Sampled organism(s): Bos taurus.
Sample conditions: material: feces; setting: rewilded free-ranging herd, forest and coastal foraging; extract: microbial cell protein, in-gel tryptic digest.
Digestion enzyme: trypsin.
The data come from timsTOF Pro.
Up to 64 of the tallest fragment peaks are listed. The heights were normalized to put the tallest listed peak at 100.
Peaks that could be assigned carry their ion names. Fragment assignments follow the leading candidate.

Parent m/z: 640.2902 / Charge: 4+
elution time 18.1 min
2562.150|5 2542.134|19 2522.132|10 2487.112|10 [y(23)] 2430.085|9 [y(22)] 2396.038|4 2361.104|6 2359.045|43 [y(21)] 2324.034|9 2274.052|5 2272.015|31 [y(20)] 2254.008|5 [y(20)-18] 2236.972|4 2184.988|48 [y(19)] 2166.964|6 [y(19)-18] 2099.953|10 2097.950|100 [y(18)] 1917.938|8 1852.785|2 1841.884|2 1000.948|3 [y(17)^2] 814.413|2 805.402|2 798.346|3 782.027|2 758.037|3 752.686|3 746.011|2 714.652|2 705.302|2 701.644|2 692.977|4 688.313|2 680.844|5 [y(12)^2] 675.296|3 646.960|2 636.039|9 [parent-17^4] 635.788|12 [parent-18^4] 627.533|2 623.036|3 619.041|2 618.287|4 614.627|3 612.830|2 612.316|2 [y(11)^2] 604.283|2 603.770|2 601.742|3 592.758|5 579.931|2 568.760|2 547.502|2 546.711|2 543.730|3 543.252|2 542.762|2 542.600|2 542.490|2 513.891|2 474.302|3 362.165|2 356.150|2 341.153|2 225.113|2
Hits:
#1 AGASSSPC[Carbamidomethyl]SETYHGKYANSEVEVK | 90%
PTMs: carbamidomethylation on C8
Intensity explained: 62%
Backbone bonds with an ion: 9 of 23
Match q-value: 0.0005
Species: Bos taurus